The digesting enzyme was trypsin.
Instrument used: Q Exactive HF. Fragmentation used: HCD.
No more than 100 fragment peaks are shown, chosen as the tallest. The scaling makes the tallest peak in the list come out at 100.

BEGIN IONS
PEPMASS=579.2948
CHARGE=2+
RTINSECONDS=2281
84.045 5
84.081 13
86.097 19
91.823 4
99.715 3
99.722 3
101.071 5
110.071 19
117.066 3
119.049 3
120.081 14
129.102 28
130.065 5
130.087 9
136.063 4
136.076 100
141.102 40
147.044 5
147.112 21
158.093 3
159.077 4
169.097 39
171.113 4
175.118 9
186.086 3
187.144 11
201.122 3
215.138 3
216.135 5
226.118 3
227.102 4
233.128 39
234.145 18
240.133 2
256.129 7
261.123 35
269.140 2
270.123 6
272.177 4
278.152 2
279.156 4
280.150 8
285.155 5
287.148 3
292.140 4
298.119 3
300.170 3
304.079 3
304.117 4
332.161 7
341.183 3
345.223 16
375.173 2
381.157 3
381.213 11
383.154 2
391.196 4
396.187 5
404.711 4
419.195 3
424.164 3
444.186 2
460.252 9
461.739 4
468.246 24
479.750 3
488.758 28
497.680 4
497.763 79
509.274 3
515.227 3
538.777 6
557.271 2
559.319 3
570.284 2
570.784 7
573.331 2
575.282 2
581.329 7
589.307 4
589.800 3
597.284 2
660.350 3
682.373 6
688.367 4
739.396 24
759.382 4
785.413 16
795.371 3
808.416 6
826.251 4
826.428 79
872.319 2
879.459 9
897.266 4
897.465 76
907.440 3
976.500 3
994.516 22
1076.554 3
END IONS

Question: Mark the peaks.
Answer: 84.081 is immonium K-NH3, 86.097 is immonium L/I, 120.081 is immonium F, 129.102 is y1-H2O, 130.087 is y1-NH3, 136.076 is immonium Y, 141.102 is int(PA-CO), 147.112 is y1, 159.077 is int(AS), 169.097 is int(PA), 187.144 is int(TI-CO), 201.122 is int(IS), 215.138 is int(TI), 216.135 is y2-H2O, 233.128 is a2, 234.145 is y2, 256.129 is int(PAS), 261.123 is b2, 332.161 is b3, 381.213 is y3, 391.196 is a4, 404.711 is y8-H2O++, 419.195 is b4, 468.246 is y4, 488.758 is y10-H2O++, 497.763 is y10++, 570.284 is parent-H2O++, 570.784 is parent-NH3++, 581.329 is y5, 682.373 is y6, 739.396 is y7, 808.416 is y8-H2O, 826.428 is y8, 879.459 is y9-H2O, 897.465 is y9, 976.500 is y10-H2O, 994.516 is y10

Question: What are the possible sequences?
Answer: YPASGTISFSK (prob. 0.99)

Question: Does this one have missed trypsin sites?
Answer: There are none.

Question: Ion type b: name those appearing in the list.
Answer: b2, b3 and b4.